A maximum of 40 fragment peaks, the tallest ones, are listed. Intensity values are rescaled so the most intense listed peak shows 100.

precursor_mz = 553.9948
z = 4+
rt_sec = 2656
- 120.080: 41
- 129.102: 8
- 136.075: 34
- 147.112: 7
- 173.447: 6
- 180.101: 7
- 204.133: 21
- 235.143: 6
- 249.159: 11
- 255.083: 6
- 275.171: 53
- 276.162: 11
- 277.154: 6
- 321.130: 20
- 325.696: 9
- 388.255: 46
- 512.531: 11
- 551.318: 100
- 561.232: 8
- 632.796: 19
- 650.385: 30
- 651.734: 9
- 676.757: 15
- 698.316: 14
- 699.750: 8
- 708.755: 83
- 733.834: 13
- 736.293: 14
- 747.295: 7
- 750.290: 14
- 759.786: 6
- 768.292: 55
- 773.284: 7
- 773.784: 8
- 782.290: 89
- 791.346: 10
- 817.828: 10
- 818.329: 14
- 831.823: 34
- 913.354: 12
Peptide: IM[Oxidation]NGEADAMSLDGGFVYIAGK + a calcium ion in place of two protons (+37.947 Da) (site open) [probable]
Protein match: Serotransferrin (TF, P02787); Organism: Homo sapiens; Precursor neutral mass: 2211.950 Da
Peak annotations: 147.112 [y1] | 204.133 [y2] | 275.171 [y3] | 388.255 [y4] | 551.318 [y5] | 276.162 [y5^2+] | 650.385 [y6] | 325.696 [y6^2+] | 632.796 [y12^2+] | 698.316 [y13^2+] | 733.834 [y14^2+] | 791.346 [y15^2+] | 561.232 [b5] | 747.295 [b7] | 818.329 [b8] | 129.102 [y1-18] | 249.159 [int YI-28] | 277.154 [int YI] | 120.080 [F immonium] | 136.075 [Y immonium]

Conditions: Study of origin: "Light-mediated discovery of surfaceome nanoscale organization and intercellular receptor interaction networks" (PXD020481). Thiorhodamine-coupled holo-transferrin in D2O PBS ± 5 mM biocytin-hydrazide, illuminated at 590 nm for 15 min or kept dark; trypsin digest, C18 cleanup; nanoLC C18 reversed phase, Orbitrap DDA, HCD; open modification search. Recorded for this sample: organism: Homo sapiens; material: purified holo-transferrin coupled to thiorhodamine singlet oxygen generator; biocytin-hydrazide: none; method: nanoLC reversed phase C18, Orbitrap Fusion Lumos, data-dependent acquisition. For digestion, trypsin was used. Peptide fragmentation: HCD.